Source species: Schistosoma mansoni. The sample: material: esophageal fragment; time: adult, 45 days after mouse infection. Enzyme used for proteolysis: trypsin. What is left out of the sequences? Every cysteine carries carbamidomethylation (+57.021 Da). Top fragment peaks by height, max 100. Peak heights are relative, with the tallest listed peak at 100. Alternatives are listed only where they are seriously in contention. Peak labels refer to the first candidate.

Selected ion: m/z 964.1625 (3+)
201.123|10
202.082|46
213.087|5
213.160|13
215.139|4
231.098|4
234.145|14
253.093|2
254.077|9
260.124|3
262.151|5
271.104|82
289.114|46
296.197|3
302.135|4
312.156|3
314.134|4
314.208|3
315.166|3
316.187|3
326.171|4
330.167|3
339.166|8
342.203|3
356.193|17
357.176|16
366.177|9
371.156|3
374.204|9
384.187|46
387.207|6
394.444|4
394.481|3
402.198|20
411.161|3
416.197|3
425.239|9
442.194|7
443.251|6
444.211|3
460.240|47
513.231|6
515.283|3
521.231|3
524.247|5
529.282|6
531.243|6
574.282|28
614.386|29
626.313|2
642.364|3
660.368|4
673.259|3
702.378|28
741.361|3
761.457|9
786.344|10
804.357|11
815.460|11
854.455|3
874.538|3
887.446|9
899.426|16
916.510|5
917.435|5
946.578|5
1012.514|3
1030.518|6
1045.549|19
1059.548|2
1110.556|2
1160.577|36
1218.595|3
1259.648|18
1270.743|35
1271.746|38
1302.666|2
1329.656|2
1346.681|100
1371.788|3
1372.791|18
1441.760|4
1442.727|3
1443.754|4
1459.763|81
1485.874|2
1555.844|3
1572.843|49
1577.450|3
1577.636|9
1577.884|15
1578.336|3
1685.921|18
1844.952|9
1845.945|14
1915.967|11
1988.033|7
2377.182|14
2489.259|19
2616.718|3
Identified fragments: 201.123: int(SI); 202.082: b2; 213.087: int(TE-H2O); 215.139: int(TI); 231.098: int(TE); 234.145: y2; 260.124: int(SAT); 271.104: b3-H2O; 289.114: b3; 296.197: int(SII-H2O); 302.135: int(ATE); 314.134: int(PES); 314.208: int(SII); 315.166: int(NSI); 374.204: a4; 384.187: b4-H2O; 387.207: int(CLL); 402.198: b4; 416.197: int(AACL); 460.240: y4; 515.283: b5; 574.282: y5; 702.378: y6; 815.460: y7; 916.510: y8; 1045.549: y9; 1160.577: y10; 1259.648: y11; 1329.656: y12-NH3; 1346.681: y12; 1441.760: y13-H2O; 1442.727: y13-NH3; 1459.763: y13; 1572.843: y14; 1685.921: y15; 1988.033: y18; 2489.259: y23
Ranking:
  SNSIISATEAACLLLSVDETIKNPESK - high
PTMs: only the fixed ones
Chemical formula: C122H208N32O46S
Calculated mass: 2889.4641 Da
Explained intensity: 62%
Bonds covered: 18 of 26
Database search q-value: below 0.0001
Taxon: Schistosoma mansoni
Measured neutral mass: 2889.466 Da
Residues whose order the peaks leave open: S1-N2, S6-E9, A10-C12, P24-E25, S26-K27